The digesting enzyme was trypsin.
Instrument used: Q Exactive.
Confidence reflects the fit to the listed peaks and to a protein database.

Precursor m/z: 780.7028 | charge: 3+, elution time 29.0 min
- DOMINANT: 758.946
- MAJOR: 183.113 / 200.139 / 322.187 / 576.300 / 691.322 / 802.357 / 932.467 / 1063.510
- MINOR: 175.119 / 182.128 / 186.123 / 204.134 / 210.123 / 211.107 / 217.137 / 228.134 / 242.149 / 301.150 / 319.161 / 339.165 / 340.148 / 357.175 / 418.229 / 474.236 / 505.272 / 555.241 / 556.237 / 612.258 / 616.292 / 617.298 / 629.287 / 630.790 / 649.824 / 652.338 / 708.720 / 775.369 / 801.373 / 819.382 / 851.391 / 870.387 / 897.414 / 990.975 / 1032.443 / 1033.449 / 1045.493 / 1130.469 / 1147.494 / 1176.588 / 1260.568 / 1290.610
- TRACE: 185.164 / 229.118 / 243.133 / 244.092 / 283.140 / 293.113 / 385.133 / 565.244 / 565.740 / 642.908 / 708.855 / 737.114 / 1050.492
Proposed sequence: QVETDGKEYNIMLQDGTVDGK
Match confidence: firm, 99%
Formula: C98H158N26O38S | Calculated mass: 2339.0951 Da | Precursor error: -3.6 ppm | Matched intensity: 54% | Backbone bonds with an ion: 11 of 20 | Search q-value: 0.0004 | Order not shown by the fragments: Q1-V2, T4-N10, G16-T17, G20-K21
Peak identities: 186.123 y2-H2O | 200.139 a2 | 204.134 y2 | 210.123 b2-H2O | 211.107 b2-NH3 | 228.134 b2 | 229.118 internal VE | 242.149 internal LQ | 244.092 internal QD | 293.113 internal EY | 301.150 y3-H2O | 319.161 y3 | 339.165 b3-H2O | 340.148 b3-NH3 | 357.175 b3 | 418.229 y4 | 555.241 b5-H2O | 576.300 y6 | 612.258 b6-H2O | 630.790 b11-NH3(2+) | 691.322 y7 | 801.373 y8-H2O | 802.357 y8-NH3 | 819.382 y8 | 870.387 b8-NH3 | 932.467 y9 | 1033.449 b9-NH3 | 1045.493 y10-H2O | 1063.510 y10 | 1147.494 b10-NH3 | 1176.588 y11 | 1260.568 b11-NH3